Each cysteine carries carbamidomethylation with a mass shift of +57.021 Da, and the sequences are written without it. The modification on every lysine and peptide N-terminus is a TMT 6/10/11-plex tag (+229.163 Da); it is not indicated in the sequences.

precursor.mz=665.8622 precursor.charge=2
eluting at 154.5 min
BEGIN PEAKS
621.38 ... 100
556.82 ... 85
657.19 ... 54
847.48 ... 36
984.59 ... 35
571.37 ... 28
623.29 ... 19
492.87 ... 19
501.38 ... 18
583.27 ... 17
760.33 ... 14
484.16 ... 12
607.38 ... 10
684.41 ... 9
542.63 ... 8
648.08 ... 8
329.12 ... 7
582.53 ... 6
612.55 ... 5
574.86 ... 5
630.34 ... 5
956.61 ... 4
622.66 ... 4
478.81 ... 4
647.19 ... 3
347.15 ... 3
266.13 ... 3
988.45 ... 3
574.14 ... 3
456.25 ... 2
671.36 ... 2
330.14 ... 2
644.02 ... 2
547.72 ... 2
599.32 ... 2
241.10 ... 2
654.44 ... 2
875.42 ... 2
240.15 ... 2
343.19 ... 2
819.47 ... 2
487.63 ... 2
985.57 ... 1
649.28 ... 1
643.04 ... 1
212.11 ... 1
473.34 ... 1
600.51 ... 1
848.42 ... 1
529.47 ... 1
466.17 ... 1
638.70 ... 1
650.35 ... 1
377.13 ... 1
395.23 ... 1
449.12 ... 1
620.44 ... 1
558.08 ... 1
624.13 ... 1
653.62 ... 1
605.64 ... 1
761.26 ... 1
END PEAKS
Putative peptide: ILDIYHQEA
Probability: 0.99
PTMs: only the fixed ones
Elemental formula: C58[13C]4H96N13[15N]O18
Monoisotopic mass: 1329.7132 Da
Mass error: -2.5 ppm
Share of listed intensity explained: 73%
Source protein: Carbamoyl-phosphate synthase [ammonia], mitochondrial (Cps1, P07756)
Location: 1040-1048
Observed mass: 1329.710 Da
Termini: one end was not made by the enzyme
Peaks accounted for: b8 2+ (621.38), b7 2+ (556.82), prec-H2O 2+ (657.19), b5 (847.48), b6 (984.59), b3 (571.37), b6 2+ (492.87), y6 (760.33), y4 (484.16), b4 (684.41), y3-H2O (329.12), y5-NH3 (630.34), a6 (956.61), y5 (647.19), y3 (347.15), y8 (988.45), b2 (456.25), b6 M+1 (985.57), b5 M+1 (848.42), y6 M+1 (761.26)

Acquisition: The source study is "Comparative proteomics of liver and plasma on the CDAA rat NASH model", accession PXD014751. Sampled organism(s): Rattus norvegicus. Conditions of this sample: strain: Han Wistar (RjHan:WI); time: 12 weeks on diet; diet: CDAA and CSAA animals mixed in one TMT plex. Proteins were digested with trypsin. These are CID spectra acquired on Orbitrap Fusion Lumos. Fragment m/z values are accurate only to about 0.5.